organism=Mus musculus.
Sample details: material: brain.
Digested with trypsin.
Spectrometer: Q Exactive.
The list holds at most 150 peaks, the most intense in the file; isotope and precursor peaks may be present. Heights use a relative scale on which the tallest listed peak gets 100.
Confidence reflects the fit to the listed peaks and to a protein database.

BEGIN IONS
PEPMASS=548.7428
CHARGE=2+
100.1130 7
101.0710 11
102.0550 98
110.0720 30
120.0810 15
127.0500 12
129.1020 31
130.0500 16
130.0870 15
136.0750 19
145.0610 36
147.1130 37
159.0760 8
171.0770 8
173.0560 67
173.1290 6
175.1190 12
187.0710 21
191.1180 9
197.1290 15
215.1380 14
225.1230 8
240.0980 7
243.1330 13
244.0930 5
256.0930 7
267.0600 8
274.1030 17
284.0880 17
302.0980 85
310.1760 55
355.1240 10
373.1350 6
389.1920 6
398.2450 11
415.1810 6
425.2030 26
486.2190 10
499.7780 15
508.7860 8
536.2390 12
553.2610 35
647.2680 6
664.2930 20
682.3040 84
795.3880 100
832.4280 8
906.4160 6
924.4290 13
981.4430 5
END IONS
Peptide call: N(+0.98)GELEQDYK [99%]
Backbone bonds with an ion: 8 of 8; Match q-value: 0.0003
Matched peaks: 101.0710 imm(Q), 102.0550 imm(E), 129.1020 y1-H2O, 130.0870 y1-NH3, 136.0750 imm(Y), 145.0610 a2, 147.1130 y1, 159.0760 internal GE-CO, 173.0560 b2, 187.0710 internal GE, 215.1380 internal EL-CO, 225.1230 internal EL-H2O, 243.1330 internal EL, 244.0930 internal QD, 274.1030 a3, 284.0880 b3-H2O, 302.0980 b3, 310.1760 y2, 355.1240 internal EQD-H2O, 373.1350 internal EQD, 389.1920 y6-H2O++, 415.1810 b4, 425.2030 y3, 486.2190 internal LEQD, 536.2390 y4-NH3, 553.2610 y4, 664.2930 y5-H2O, 682.3040 y5, 795.3880 y6, 906.4160 y7-H2O, 924.4290 y7, 981.4430 y8